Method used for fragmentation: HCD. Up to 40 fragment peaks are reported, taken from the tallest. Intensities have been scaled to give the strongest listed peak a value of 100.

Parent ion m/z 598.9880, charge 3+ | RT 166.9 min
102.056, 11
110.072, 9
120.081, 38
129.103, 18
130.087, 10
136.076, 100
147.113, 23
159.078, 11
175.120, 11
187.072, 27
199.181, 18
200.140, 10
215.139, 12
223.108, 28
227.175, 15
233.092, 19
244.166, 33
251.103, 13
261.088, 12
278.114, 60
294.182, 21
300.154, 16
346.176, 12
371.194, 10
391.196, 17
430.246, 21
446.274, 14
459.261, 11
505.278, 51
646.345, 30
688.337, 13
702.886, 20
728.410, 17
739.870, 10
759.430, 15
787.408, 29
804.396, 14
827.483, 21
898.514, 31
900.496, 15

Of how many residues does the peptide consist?
Number of residues: 15.

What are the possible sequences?
YNLIVVGRYPDPNFK
Confidence: confident, 99%

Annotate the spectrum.
147.113	y1
294.182	y2
505.278	y4
646.345	y11++
702.886	y12++
278.114	b2
391.196	b3
129.103	y1-H2O
130.087	y1-NH3
261.088	b2-NH3
898.514	b8-NH3
199.181	internal LI-CO
227.175	internal LI
120.081	immonium F
136.076	immonium Y

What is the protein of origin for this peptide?
DNA damage-binding protein 2 (DDB2, Q92466), residues 348 to 362.

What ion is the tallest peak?
mz=136.076; ion=immonium Y; description=the immonium ion of tyrosine

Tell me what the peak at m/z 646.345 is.
m/z 646.345 represents y11++, namely the last 11 residues (VVGRYPDPNFK), charge 2+.